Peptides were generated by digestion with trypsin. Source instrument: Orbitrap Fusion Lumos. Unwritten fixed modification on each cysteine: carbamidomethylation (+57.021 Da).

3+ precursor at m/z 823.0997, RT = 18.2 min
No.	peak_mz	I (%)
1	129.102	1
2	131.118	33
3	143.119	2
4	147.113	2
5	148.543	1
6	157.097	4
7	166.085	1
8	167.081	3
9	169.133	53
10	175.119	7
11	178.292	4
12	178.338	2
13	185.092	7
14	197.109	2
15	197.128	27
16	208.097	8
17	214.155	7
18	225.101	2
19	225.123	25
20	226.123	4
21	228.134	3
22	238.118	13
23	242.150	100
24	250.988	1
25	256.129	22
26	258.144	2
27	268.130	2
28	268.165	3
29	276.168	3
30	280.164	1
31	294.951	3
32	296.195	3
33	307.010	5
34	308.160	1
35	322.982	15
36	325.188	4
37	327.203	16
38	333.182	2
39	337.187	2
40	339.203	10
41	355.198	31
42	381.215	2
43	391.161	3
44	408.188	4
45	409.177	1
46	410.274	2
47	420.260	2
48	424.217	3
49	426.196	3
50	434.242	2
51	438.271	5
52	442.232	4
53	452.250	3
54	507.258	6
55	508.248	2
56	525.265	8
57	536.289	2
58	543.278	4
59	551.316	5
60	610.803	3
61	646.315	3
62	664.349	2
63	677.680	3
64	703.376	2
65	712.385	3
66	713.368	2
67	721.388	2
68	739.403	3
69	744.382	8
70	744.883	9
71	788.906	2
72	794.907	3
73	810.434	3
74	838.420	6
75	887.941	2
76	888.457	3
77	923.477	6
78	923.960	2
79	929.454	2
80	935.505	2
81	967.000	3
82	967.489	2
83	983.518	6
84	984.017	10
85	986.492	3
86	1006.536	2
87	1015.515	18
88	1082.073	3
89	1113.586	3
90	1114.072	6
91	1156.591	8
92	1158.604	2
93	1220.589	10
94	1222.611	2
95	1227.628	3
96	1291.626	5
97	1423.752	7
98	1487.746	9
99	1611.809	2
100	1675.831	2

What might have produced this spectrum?
  IQPVPSAVSTPVAPHGQHQM(ox)LTR [almost certain]

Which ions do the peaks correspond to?
175.119: y(1) +R
276.168: y(2) +T
536.289: y(4) +M(ox)L
664.349: y(5) +Q
929.454: y(7) +QH
986.492: y(8) +G
1220.589: y(10) +PH
610.803: y(10)²⁺
1291.626: y(11) +A
646.315: y(11)²⁺
1487.746: y(13) +PV
744.382: y(13)²⁺
794.907: y(14)²⁺ +T
1675.831: y(15) +S
838.420: y(15)²⁺
887.941: y(16)²⁺ +V
923.477: y(17)²⁺ +A
967.000: y(18)²⁺ +S
1015.515: y(19)²⁺ +P
1113.586: y(21)²⁺ +PV
242.150: b(2) +IQ
339.203: b(3) +P
438.271: b(4) +V
1156.591: y(10)-CH4SO
1227.628: y(11)-CH4SO
1423.752: y(13)-CH4SO
712.385: y(13)-CH4SO²⁺
983.518: y(19)-CH4SO²⁺
225.123: b(2)-NH3
420.260: b(4)-H2O
214.155: a(2)
410.274: a(4)
238.118: internal PSA-H2O
256.129: internal PSA
258.144: internal SAV
268.165: internal PVA
325.188: internal QPV
355.198: internal VPSA
381.215: internal PVPS
442.232: internal PSAVS
452.250: internal PVPSA
543.278: internal PSAVST
551.316: internal PVPSAV
744.883: y(13)²⁺ M+1
984.017: y(19)-CH4SO²⁺ M+1

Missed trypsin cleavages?
Zero.